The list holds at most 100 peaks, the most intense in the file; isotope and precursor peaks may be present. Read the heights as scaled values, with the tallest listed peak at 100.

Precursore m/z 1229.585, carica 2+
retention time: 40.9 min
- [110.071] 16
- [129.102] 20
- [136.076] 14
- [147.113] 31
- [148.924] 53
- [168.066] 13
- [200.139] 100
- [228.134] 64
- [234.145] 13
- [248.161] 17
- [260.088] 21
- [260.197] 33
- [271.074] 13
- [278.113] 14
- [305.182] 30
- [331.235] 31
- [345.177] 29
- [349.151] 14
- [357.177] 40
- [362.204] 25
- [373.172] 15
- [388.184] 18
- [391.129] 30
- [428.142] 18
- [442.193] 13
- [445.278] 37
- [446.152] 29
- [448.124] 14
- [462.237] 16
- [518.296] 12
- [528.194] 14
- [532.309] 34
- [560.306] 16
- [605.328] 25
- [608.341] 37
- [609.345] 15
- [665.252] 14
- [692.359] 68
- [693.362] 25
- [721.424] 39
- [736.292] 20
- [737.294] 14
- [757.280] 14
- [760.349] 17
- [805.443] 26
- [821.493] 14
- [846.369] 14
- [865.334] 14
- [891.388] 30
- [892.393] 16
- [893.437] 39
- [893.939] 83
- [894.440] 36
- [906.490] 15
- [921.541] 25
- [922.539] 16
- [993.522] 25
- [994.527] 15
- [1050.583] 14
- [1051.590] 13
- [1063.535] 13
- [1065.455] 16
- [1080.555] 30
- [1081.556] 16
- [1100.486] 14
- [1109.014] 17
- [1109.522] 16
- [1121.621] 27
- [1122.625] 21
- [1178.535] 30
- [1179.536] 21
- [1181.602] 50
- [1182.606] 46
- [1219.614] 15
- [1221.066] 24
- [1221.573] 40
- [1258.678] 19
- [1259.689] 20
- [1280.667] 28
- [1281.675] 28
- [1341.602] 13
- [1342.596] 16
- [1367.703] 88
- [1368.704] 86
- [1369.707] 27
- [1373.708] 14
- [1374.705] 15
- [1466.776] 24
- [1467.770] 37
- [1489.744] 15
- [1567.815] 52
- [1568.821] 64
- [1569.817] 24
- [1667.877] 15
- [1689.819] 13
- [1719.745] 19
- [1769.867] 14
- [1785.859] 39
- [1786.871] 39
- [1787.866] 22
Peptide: NIESNDPAEDDHAETVLYNALK
Chance of being right: 0.90
PTMs: none; Formula: C104H160N28O41; Share of listed intensity explained: 40%; Bond coverage: 14 of 21; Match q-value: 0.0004; Measured neutral mass: 2457.155 Da; Stretches of unproven order: N1-I2, S4-D6, P7-D10, T15-V16
Identified fragments:
110.071: imm H
129.102: y1-18
136.076: imm Y
147.113: y1
200.139: a2
228.134: b2
260.197: y2
331.235: y3
349.151: int(YNA)
357.177: b3
445.278: y4
446.152: int(ESND)
462.237: int(LYNA)
528.194: int(PAEDD)
608.341: y5
609.345: y5 M+1
665.252: int(PAEDDH)
721.424: y6
893.437: y16^2
893.939: y16^2 M+1
894.440: y16^2 M+2
921.541: y8
922.539: y8 M+1
1050.583: y9
1051.590: y9 M+1
1121.621: y10
1122.625: y10 M+1
1221.066: precursor-17^2
1221.573: precursor-17^2 M+1
1258.678: y11
1259.689: y11 M+1
1373.708: y12
1374.705: y12 M+1
1785.859: y16
1786.871: y16 M+1
1787.866: y16 M+2

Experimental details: Sample from Prevotella intermedia ATCC 25611 = DSM 20706. Experimental condition: strain: ATCC 25611. Enzyme used for proteolysis: trypsin. Which instrument? Orbitrap Fusion Lumos.